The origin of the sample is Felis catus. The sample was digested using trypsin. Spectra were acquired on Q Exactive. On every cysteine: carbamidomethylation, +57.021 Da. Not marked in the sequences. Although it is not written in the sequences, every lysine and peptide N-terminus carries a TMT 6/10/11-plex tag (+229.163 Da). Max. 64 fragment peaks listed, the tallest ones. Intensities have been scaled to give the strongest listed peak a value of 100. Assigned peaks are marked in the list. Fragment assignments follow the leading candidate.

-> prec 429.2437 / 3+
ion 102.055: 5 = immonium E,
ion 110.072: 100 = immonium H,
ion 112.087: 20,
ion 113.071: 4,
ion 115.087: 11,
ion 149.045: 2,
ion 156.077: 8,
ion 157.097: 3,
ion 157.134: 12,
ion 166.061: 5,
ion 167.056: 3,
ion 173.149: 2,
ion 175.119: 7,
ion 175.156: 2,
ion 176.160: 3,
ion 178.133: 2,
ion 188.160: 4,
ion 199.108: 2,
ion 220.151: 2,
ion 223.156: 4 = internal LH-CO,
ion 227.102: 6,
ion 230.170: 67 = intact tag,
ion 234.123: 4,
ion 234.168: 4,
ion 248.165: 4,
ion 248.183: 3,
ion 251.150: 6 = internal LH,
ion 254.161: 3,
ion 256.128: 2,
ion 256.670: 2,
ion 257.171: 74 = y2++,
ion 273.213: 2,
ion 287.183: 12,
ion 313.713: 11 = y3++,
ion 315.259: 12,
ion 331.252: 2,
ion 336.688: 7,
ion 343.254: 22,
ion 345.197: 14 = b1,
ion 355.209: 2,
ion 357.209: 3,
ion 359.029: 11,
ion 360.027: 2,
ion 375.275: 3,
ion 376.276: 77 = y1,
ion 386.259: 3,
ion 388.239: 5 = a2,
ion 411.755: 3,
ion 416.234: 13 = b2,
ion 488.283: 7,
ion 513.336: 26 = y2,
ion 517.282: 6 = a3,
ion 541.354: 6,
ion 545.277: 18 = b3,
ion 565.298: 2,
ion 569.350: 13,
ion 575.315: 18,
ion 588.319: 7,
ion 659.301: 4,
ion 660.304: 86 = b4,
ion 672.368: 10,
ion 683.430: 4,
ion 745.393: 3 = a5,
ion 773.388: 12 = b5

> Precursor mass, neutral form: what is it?
The m/z less the proton mass (1.00728), all multiplied by 3, is 1284.709 Da.

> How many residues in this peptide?
The peptide is 7 residues long.

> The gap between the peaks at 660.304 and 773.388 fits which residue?
Subtraction gives 113.084, which matches the residue mass of leucine or isoleucine (L/I) (113.084).

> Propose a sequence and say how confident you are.
DAEDLHK
Match confidence: 99%